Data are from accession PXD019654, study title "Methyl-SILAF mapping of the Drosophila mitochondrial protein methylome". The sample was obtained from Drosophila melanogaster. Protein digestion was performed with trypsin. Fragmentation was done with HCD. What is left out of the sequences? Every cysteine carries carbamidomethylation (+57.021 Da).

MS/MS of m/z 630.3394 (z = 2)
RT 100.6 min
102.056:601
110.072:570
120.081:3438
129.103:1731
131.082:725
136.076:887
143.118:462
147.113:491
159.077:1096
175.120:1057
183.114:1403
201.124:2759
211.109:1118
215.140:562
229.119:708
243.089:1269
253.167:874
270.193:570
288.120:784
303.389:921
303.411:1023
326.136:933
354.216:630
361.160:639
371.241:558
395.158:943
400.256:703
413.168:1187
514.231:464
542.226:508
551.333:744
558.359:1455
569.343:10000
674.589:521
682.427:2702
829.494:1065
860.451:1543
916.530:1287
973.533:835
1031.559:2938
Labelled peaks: 175.120 = y1, 371.241 = y3, 569.343 = y5, 682.427 = y6, 829.494 = y7, 916.530 = y8, 1031.559 = y9, 229.119 = b2, 354.216 = y3-NH3, 551.333 = y5-H2O, 211.109 = b2-H2O, 326.136 = b3-H2O, 413.168 = b4-H2O, 102.056 = a1, 201.124 = a2, 120.081 = F immonium
Candidates:
  EVDSFIPTPVR (confident)
Modified residues: none; Monoisotopic mass: 1258.6558 Da; Error: +6.7 ppm; Backbone bonds with an ion: 7 of 10; Precursor neutral mass: 1258.664 Da